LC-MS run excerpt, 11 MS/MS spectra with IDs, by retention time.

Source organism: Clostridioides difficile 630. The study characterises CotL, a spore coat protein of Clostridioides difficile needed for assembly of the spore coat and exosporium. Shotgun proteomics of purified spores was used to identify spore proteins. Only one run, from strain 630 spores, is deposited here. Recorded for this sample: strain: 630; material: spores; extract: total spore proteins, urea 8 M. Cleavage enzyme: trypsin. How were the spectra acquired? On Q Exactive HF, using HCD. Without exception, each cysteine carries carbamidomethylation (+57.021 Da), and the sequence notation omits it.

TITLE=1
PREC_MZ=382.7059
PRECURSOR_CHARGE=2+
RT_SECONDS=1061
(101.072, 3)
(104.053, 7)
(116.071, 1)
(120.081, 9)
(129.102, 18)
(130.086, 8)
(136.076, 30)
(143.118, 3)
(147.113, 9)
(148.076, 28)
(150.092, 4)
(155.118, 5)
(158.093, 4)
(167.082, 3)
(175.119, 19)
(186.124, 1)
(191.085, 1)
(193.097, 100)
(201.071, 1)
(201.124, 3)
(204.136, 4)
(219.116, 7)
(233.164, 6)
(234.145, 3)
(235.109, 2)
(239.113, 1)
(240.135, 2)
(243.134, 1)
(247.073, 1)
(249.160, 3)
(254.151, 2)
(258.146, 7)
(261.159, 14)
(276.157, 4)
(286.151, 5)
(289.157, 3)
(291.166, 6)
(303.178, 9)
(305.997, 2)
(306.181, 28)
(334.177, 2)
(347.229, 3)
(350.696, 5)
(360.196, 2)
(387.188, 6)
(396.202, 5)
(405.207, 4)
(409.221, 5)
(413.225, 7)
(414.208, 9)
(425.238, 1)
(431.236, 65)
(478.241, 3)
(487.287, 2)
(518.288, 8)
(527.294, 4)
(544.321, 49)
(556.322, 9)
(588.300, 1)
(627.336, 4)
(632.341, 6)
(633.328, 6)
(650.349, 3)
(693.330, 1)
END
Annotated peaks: y1+ = 175.119, y2+ = 303.178, y3+ = 360.196, b2+ = 261.159, b4+ = 405.207, y1-NH3+ = 158.093, y2-NH3+ = 286.151, a2+ = 233.164, imm Q = 101.072, imm F = 120.081
Proposed peptide: FLSGGQR
Confidence in the match: 90%
Lower-ranked matches: none close
Calculated monoisotopic mass: 763.3977 Da; Bonds covered: 4 of 6; Measured neutral mass: 763.397 Da

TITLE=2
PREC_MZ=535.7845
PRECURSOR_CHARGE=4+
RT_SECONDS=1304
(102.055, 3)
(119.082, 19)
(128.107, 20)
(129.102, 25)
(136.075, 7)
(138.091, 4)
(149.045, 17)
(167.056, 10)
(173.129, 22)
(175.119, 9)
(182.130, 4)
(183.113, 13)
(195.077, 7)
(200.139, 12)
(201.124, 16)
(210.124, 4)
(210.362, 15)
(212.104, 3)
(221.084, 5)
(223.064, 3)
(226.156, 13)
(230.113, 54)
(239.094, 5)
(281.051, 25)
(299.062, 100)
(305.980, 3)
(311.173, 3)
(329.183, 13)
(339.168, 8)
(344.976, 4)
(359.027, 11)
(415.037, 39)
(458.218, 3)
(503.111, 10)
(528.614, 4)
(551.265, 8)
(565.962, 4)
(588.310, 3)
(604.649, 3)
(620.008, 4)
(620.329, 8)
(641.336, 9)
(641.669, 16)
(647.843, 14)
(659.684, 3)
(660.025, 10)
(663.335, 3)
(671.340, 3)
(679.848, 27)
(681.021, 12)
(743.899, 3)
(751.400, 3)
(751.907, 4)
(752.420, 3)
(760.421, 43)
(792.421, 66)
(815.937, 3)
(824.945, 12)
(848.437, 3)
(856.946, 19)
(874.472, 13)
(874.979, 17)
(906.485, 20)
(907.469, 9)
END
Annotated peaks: y1+ = 175.119, y3++ = 212.104, y4+ = 551.265, y11++ = 679.848, y12++ = 743.899, y13++ = 792.421, y13+++ = 528.614, y14++ = 856.946, y15++ = 906.485, y15+++ = 604.649, y17+++ = 681.021, b2+ = 201.124, b3+ = 329.183, y5-CH4SO+ = 588.310, y11-CH4SO++ = 647.843, y11-NH3++ = 671.340, y13-CH4SO++ = 760.421, y14-CH4SO++ = 824.945, y14-NH3++ = 848.437, y15-CH4SO++ = 874.472, b2-H2O+ = 183.113, b3-H2O+ = 311.173, a2+ = 173.129, imm E = 102.055, y15-CH4SO++ M+1 = 874.979
Proposed peptide: VTQVEPKPRPVQETQM[+15.9949]TR
Confidence in the match: 99%
Lower-ranked matches: none close
Calculated monoisotopic mass: 2139.1106 Da; Bonds covered: 10 of 17; Measured neutral mass: 2139.109 Da

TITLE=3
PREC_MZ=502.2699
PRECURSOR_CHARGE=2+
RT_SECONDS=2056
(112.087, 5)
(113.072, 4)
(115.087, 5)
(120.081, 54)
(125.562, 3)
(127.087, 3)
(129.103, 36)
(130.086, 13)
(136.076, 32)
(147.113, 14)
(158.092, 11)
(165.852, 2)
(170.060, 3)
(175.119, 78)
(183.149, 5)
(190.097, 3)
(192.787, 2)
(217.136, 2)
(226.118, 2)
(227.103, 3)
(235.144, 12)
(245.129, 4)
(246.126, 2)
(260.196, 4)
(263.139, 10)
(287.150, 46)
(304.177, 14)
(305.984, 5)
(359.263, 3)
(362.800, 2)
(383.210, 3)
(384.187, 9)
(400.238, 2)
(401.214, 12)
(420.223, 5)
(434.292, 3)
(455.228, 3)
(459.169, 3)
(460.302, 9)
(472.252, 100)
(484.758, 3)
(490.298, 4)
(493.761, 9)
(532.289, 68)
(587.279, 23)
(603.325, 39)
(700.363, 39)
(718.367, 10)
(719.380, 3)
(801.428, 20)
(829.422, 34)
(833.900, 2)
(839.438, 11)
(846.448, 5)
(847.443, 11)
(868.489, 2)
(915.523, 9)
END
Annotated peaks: y1+ = 175.119, y3+ = 401.214, y4+ = 472.252, y5+ = 587.279, y6+ = 700.363, b2+ = 304.177, b4+ = 532.289, b5+ = 603.325, b7+ = 829.422, y1-NH3+ = 158.092, y3-NH3+ = 384.187, y4-NH3+ = 455.228, y7-NH3+ = 839.438, y7-NH3++ = 420.223, b2-NH3+ = 287.150, b3-NH3+ = 400.238, a7+ = 801.428, precursor-NH3++ = 493.761, int. PE = 227.103, imm R-NH3 = 112.087, imm F = 120.081
Proposed peptide: FRLDAPER
Confidence in the match: 99%
Lower-ranked matches: none close
Calculated monoisotopic mass: 1002.5247 Da; Bonds covered: 5 of 7; Measured neutral mass: 1002.525 Da

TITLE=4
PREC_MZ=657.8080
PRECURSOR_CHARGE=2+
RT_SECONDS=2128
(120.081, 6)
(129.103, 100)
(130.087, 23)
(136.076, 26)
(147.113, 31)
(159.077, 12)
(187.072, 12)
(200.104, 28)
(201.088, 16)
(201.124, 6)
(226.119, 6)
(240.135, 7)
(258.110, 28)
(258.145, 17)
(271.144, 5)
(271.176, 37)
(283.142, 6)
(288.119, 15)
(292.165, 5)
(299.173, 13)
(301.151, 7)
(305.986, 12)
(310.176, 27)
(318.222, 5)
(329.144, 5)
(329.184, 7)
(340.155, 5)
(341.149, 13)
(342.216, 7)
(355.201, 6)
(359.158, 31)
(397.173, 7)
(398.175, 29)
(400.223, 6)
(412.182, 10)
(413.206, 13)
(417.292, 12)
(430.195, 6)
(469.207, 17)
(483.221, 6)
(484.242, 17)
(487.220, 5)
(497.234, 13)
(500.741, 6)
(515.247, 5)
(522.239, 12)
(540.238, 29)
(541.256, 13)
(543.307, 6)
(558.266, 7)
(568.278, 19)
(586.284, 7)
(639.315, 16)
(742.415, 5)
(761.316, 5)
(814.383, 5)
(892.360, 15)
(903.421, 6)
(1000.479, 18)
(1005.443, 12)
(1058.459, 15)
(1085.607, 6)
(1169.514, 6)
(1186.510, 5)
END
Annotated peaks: y1+ = 147.113, y2+ = 310.176, y6+ = 814.383, y8+ = 1058.459, y9+ = 1186.510, b6+ = 761.316, b7+ = 892.360, b8+ = 1005.443, y1-H2O+ = 129.103, y1-NH3+ = 130.087, y2-H2O+ = 292.165, b2-NH3+ = 240.135, b4-H2O+ = 483.221, imm Y = 136.076
Proposed peptide: KQEDMEMIYK
Confidence in the match: 99%
Lower-ranked matches: none close
Calculated monoisotopic mass: 1313.5996 Da; Bonds covered: 7 of 9; Measured neutral mass: 1313.601 Da

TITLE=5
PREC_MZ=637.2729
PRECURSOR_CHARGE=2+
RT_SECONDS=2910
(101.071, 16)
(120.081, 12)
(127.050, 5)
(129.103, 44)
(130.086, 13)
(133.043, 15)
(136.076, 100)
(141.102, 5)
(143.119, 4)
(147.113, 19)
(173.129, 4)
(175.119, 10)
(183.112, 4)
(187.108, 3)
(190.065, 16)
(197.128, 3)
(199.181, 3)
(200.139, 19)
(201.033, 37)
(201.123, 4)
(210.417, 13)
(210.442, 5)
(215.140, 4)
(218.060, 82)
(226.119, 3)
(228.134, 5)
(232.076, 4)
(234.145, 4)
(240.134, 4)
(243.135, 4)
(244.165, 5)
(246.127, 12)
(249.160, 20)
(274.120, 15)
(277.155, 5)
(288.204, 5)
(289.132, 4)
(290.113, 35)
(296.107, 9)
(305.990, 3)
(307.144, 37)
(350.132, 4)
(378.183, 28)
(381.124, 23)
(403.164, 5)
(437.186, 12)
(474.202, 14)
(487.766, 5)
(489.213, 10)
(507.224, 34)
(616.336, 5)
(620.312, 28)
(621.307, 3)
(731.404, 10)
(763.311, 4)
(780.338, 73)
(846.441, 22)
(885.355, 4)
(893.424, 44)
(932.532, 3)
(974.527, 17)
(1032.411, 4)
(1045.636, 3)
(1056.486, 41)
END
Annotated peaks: y1+ = 147.113, y2+ = 307.144, y3+ = 378.183, y4+ = 507.224, y5+ = 620.312, y6+ = 780.338, y7+ = 893.424, y8+ = 1056.486, b2+ = 218.060, b3+ = 381.124, y1-H2O+ = 129.103, y1-NH3+ = 130.086, y2-H2O+ = 289.132, y4-H2O+ = 489.213, y6-NH3+ = 763.311, a2+ = 190.065, int. IE-CO = 215.140, int. AC = 232.076, int. IE = 243.135, int. LC-CO = 246.127, int. YL-CO = 249.160, int. LC = 274.120, int. YL = 277.155, int. CIE = 403.164, int. CYL = 437.186, int. CIEA = 474.202, imm C(cam) = 133.043, imm Y = 136.076
Proposed peptide: GCYLCIEACK
Confidence in the match: 99%
Lower-ranked matches: none close
Calculated monoisotopic mass: 1272.5301 Da; Bonds covered: 8 of 9; Measured neutral mass: 1272.531 Da

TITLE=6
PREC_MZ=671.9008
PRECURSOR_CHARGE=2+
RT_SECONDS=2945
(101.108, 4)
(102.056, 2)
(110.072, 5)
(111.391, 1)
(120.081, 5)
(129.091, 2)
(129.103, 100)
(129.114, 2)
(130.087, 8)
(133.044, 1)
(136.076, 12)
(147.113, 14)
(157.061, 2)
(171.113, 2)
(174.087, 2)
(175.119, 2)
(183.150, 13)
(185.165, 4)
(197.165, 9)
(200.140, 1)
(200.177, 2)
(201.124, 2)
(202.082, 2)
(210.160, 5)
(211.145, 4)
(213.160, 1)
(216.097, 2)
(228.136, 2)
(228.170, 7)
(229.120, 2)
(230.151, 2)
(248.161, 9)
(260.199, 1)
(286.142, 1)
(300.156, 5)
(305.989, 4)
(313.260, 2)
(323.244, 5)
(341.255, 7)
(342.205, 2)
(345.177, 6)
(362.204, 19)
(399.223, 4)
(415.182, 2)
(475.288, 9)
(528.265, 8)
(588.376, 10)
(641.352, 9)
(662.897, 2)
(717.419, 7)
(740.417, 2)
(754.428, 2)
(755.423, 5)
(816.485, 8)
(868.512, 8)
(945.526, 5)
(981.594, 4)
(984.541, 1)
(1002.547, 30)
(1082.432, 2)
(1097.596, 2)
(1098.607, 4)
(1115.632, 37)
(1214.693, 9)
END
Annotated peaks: y1+ = 147.113, y2+ = 248.161, y3+ = 362.204, y4+ = 475.288, y5+ = 588.376, y6+ = 717.419, y7+ = 816.485, y8+ = 945.526, y9+ = 1002.547, y10+ = 1115.632, y11+ = 1214.693, b2+ = 228.170, b3+ = 341.255, b7+ = 755.423, b8+ = 868.512, b9+ = 981.594, y1-H2O+ = 129.103, y1-NH3+ = 130.087, y2-H2O+ = 230.151, y3-NH3+ = 345.177, y9-H2O+ = 984.541, y10-NH3+ = 1098.607, b2-H2O+ = 210.160, b2-NH3+ = 211.145, b3-H2O+ = 323.244, a1+ = 101.108, a2+ = 200.177, a3+ = 313.260, precursor-H2O++ = 662.897, int. IG = 171.113, int. VI-CO = 185.165, int. IN-CO = 200.140, int. EV-CO = 201.124, int. VI = 213.160, int. NT = 216.097, int. IN = 228.136, int. EV = 229.120, int. GEV = 286.142, int. IGE = 300.156, int. VEL = 342.205, int. VIGE = 399.223, int. GEVE = 415.182, imm E = 102.056
Proposed peptide: KVIGEVELINTK
Confidence in the match: 99%
Lower-ranked matches: none close
Calculated monoisotopic mass: 1341.7868 Da; Bonds covered: 11 of 11; Measured neutral mass: 1341.787 Da

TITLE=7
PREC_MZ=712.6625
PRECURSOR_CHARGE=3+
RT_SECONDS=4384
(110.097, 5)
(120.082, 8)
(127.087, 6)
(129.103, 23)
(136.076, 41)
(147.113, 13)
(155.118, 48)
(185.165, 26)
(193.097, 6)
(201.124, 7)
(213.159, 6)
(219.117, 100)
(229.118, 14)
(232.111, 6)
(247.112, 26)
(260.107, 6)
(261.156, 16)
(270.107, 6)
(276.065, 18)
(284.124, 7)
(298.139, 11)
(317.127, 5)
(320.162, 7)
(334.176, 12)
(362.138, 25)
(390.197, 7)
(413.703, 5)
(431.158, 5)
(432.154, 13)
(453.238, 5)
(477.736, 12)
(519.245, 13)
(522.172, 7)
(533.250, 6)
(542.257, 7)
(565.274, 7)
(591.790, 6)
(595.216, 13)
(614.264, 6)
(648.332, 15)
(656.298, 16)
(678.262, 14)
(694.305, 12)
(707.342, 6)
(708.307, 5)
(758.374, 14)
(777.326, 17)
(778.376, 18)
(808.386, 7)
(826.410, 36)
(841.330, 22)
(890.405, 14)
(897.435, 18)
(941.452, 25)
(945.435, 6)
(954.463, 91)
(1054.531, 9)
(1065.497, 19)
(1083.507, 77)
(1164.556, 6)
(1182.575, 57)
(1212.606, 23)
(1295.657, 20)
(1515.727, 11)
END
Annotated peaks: y1+ = 147.113, y3+ = 261.156, y4+ = 390.197, y5+ = 519.245, y6+ = 656.298, y8+ = 826.410, y8++ = 413.703, y9+ = 897.435, y10+ = 954.463, y10++ = 477.736, y11+ = 1083.507, y11++ = 542.257, y12+ = 1182.575, y12++ = 591.790, y13+ = 1295.657, y13++ = 648.332, y15+ = 1515.727, y15++ = 758.374, y18++ = 945.435, b2+ = 247.112, b3+ = 362.138, b4+ = 522.172, b6+ = 678.262, b7+ = 841.330, y1-H2O+ = 129.103, y8-H2O+ = 808.386, y11-H2O+ = 1065.497, y11-H2O++ = 533.250, y12-H2O+ = 1164.556, b3-CH4SO+ = 298.139, b6-CH4SO+ = 614.264, b7-CH4SO+ = 777.326, b8-CH4SO+ = 890.405, a2+ = 219.117, int. IV-CO = 185.165, int. VE-CO = 201.124, int. IV = 213.159, int. VE = 229.118, int. CV-CO = 232.111, int. CV = 260.107, int. DC = 276.065, int. CVG = 317.127, int. VGY = 320.162, int. GYI = 334.176, int. DCVG = 432.154, imm Y = 136.076
Proposed peptide: M[+15.9949]VDCVGYIVEGALGHEEGGK
Confidence in the match: 99%
Lower-ranked matches: none close
Calculated monoisotopic mass: 2134.9663 Da; Bonds covered: 16 of 19; Measured neutral mass: 2134.966 Da

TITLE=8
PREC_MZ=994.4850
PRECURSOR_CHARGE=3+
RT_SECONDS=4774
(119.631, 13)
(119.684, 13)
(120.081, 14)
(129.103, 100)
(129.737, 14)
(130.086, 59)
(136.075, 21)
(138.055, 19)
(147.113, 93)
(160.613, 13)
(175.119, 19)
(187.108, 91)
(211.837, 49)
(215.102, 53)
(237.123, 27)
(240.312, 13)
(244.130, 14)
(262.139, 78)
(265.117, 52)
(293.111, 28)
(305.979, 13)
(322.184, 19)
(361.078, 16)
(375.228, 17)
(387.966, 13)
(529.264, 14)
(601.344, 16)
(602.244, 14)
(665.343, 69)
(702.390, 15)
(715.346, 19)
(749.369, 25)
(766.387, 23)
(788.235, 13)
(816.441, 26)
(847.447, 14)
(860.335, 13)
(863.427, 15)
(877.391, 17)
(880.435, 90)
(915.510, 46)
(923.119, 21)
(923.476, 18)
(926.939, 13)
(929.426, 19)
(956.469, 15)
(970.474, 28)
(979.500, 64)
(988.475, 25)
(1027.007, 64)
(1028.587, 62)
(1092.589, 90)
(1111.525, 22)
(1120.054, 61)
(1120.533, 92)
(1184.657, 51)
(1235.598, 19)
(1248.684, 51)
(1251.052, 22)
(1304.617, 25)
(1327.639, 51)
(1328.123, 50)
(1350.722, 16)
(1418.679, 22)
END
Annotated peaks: y1+ = 147.113, y2+ = 262.139, y3+ = 375.228, y7+ = 749.369, y8+ = 863.427, y18++ = 926.939, y19++ = 970.474, y20++ = 1027.007, y21++ = 1120.054, y25++ = 1327.639, y26+++ = 923.119, b2+ = 215.102, b8+ = 929.426, y1-H2O+ = 129.103, y1-NH3+ = 130.086, y2-H2O+ = 244.130, b10-H2O+ = 1111.525, a2+ = 187.108, precursor-H2O+++ = 988.475, imm Y = 136.075
Proposed peptide: DVIGDDKWLSVAGTGDRGYINSSAEIDK
Confidence in the match: 90%
Lower-ranked matches: none close
Calculated monoisotopic mass: 2980.4414 Da; Bonds covered: 11 of 27; Measured neutral mass: 2980.433 Da

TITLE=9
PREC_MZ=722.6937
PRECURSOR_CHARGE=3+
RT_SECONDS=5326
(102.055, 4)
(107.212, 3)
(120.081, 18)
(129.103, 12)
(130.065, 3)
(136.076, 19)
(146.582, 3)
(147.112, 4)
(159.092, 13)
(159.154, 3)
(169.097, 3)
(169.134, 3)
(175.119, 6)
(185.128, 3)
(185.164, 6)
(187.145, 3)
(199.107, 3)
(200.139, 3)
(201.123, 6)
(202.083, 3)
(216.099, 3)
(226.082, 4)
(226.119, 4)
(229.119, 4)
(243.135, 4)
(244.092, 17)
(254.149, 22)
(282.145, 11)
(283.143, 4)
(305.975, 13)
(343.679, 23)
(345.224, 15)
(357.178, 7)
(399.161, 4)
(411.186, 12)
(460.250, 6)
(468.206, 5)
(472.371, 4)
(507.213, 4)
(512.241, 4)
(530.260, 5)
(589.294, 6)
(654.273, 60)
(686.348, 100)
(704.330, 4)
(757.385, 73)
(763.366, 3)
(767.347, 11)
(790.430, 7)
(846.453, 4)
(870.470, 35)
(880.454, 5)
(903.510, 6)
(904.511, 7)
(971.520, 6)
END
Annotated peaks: y1+ = 175.119, y3+ = 345.224, y4+ = 460.250, y5+ = 589.294, y6+ = 686.348, y6++ = 343.679, y7+ = 757.385, y8+ = 870.470, y9+ = 971.520, b3+ = 282.145, b4+ = 411.186, b6+ = 654.273, b7+ = 767.347, b8+ = 880.454, b5-H2O+ = 507.213, a3+ = 254.149, int. AP = 169.097, int. LA = 185.128, int. LS = 201.123, int. SN = 202.083, int. NT = 216.099, int. EN-H2O = 226.082, int. IE = 243.135, int. EN = 244.092, int. IEN = 357.178, imm E = 102.055
Proposed peptide: [-17.0265]-QGIENEILSNNTLAPEDAVR
Confidence in the match: 99%
Lower-ranked matches: none close
Calculated monoisotopic mass: 2165.0600 Da; Bonds covered: 13 of 19; Measured neutral mass: 2165.059 Da

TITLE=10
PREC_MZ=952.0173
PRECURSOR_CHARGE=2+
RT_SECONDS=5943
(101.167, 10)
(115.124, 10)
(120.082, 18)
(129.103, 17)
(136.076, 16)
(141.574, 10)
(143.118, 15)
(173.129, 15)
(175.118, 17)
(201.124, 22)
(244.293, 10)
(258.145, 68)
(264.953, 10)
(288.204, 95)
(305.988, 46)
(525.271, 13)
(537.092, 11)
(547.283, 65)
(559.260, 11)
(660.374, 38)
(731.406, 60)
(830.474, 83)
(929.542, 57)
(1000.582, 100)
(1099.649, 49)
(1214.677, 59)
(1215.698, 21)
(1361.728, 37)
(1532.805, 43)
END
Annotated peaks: y1+ = 175.118, y2+ = 288.204, y5+ = 547.283, y6+ = 660.374, y7+ = 731.406, y8+ = 830.474, y9+ = 929.542, y10+ = 1000.582, y11+ = 1099.649, y12+ = 1214.677, y15+ = 1532.805, b2+ = 201.124, b3+ = 258.145, b6-NH3+ = 525.271, a2+ = 173.129, imm F = 120.082
Proposed peptide: SLGLGNFDVAVVAIGSDIR
Confidence in the match: 99%
Lower-ranked matches: none close
Calculated monoisotopic mass: 1902.0211 Da; Bonds covered: 13 of 18; Measured neutral mass: 1902.020 Da

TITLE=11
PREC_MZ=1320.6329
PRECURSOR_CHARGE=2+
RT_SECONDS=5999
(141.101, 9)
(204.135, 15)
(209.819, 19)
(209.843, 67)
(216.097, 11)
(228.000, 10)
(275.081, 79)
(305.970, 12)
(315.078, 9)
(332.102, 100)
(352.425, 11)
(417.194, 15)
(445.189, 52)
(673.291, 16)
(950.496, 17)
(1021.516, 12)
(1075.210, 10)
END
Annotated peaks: y2+ = 204.135, y9+ = 950.496, y10+ = 1021.516, b2+ = 275.081, b3+ = 332.102, b4+ = 445.189, b6+ = 673.291, b3-NH3+ = 315.078, a4+ = 417.194
Proposed peptide: NCGLIDPDSIEEYIANDGYLALGK
Confidence in the match: 90%
Lower-ranked matches: none close
Calculated monoisotopic mass: 2639.2425 Da; Bonds covered: 7 of 23; Measured neutral mass: 2639.251 Da